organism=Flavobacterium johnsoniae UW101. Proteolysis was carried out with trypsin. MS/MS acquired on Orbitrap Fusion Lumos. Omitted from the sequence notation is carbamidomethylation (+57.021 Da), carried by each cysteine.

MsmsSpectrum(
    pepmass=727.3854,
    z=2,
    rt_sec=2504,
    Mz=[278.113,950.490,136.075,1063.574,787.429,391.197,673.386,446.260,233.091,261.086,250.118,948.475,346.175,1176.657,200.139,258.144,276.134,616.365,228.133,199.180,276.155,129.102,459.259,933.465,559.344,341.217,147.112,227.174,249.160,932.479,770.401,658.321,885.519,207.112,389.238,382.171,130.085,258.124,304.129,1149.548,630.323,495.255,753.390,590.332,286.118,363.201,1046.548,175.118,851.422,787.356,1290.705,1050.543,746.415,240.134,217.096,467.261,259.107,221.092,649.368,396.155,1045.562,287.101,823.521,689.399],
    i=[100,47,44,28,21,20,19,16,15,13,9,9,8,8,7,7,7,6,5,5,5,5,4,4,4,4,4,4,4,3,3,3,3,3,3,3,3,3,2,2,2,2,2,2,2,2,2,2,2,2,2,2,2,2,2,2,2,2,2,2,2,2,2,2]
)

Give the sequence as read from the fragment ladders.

Precursor record: m/z 727.3854 | charge 2+ | neutral mass 1452.756 Da.

y ions in order from the C-terminus, measured from water plus a proton (19.018):
y1 147.112: +128.094 = K
y2 276.155: +129.043 = E
y3 389.238: +113.083 = L/I
y4 446.260: +57.022 = G
y5 559.344: +113.084 = L/I
y6 616.365: +57.021 = G
y7 673.386: +57.021 = G
y8 787.429: +114.043 = N
y9 950.490: +163.061 = Y
y10 1063.574: +113.084 = L/I
y11 1176.657: +113.083 = L/I
y12 1290.705: +114.048 = N
Delta (MH+ - last y): 163.06 = Y

b ladder, read from the N-terminal end, beginning with a proton (1.007):
b2 278.113: +277.106 = maybe N + Y; order not shown
b3 391.197: +113.084 = L/I

Result: YNILYNGGLGLEK, 1452.761 Da (calculated). The mass differences alone cannot distinguish L from I.

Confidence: near certain
Labelled peaks: y1 = 147.112, y2 = 276.155, y3 = 389.238, y4 = 446.260, y5 = 559.344, y6 = 616.365, y7 = 673.386, y8 = 787.429, y9 = 950.490, y10 = 1063.574, y11 = 1176.657, y12 = 1290.705, b2 = 278.113, b3 = 391.197, y1-H2O = 129.102, y1-NH3 = 130.085, y2-H2O = 258.144, y8-NH3 = 770.401, y9-H2O = 932.479, y9-NH3 = 933.465, y10-H2O = 1045.562, y10-NH3 = 1046.548, b2-NH3 = 261.086, a2 = 250.118, a3 = 363.201, internal-IL-CO = 199.180, internal-NI-CO = 200.139, internal-IL = 227.174, internal-NI = 228.133, internal-NIL = 341.217, immonium Y = 136.075